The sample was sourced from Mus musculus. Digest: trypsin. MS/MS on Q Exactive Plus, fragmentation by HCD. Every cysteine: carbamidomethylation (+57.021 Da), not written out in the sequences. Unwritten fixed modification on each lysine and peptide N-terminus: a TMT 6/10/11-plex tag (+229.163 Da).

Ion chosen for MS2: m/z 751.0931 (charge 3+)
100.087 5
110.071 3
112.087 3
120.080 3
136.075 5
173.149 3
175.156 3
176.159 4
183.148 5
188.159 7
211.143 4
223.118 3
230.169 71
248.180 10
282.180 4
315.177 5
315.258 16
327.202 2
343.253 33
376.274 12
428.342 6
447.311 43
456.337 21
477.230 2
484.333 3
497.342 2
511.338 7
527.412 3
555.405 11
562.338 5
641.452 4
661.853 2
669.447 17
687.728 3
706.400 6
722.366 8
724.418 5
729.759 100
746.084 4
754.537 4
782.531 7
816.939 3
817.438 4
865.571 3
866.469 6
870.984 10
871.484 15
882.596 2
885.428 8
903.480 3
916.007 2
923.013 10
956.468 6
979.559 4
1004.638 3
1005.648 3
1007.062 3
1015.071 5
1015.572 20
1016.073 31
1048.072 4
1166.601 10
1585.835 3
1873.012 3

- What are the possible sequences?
  - LIVNLM[Oxidation]RPLAYCDAK (very strong, 99%)

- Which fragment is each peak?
  376.274 (y1) | 447.311 (y2) | 562.338 (y3) | 722.366 (y4) | 885.428 (y5) | 956.468 (y6) | 1166.601 (y8) | 661.853 (y9 2+) | 343.253 (b1) | 456.337 (b2) | 555.405 (b3) | 669.447 (b4) | 782.531 (b5) | 865.571 (b6-CH4SO) | 315.258 (a1) | 428.342 (a2) | 527.412 (a3) | 641.452 (a4) | 754.537 (a5) | 729.759 (precursor-CH4SO 3+) | 282.180 (internal-PLA) | 327.202 (internal-IVN) | 112.087 (immonium R-NH3) | 136.075 (immonium Y) | 230.169 (intact tag)

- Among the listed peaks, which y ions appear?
  y1, y2, y3, y4, y5, y6, y8 and y9.